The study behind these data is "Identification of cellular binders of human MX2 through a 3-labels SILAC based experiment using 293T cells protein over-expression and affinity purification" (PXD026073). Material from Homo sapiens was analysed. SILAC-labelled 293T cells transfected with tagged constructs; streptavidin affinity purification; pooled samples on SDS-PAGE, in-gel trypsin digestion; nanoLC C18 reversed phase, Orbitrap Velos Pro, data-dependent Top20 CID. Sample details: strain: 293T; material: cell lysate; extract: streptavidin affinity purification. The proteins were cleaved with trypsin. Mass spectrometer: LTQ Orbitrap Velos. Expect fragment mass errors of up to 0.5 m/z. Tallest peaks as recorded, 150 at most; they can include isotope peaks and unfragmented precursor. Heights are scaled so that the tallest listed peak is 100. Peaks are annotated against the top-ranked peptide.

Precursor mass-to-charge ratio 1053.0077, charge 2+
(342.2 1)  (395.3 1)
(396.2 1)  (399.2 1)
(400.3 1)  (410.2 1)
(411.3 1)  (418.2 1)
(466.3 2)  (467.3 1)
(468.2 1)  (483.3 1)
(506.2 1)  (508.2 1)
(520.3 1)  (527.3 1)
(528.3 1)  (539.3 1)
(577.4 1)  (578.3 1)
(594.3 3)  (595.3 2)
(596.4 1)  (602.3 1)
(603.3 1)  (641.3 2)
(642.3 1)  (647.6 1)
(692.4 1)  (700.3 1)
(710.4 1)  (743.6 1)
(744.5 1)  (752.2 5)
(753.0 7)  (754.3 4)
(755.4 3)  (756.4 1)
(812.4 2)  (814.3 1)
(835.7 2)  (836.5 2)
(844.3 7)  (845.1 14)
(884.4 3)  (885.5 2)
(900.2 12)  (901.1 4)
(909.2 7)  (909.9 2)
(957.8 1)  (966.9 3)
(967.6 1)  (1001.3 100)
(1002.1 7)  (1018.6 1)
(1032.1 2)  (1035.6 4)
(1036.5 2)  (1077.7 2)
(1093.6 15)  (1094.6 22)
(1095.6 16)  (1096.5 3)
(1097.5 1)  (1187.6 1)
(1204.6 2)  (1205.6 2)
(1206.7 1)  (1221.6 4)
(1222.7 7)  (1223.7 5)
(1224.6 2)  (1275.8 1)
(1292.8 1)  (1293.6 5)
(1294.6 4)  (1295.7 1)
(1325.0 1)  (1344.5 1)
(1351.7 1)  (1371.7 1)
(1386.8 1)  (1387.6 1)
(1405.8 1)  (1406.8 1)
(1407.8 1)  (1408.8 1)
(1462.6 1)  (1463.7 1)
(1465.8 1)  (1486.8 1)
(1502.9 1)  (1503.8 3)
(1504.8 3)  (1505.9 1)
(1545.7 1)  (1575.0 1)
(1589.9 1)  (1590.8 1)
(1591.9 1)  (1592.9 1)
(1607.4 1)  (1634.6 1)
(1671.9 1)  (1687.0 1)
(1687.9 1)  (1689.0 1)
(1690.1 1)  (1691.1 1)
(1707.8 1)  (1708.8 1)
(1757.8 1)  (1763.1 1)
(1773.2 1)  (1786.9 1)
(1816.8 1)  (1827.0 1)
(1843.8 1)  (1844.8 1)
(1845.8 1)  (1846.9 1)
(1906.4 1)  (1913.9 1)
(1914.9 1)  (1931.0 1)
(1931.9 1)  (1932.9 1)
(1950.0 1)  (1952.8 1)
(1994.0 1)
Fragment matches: y6 754.3; y9 +PLE 1093.6; y10 +Q 1221.6; b8 884.4; b11 +QPL 1222.7; b8 iso1 885.5; b11 iso1 1223.7
Leading candidate: (carb)-MDEPSPLAQPLELNQHSR - less likely, 35%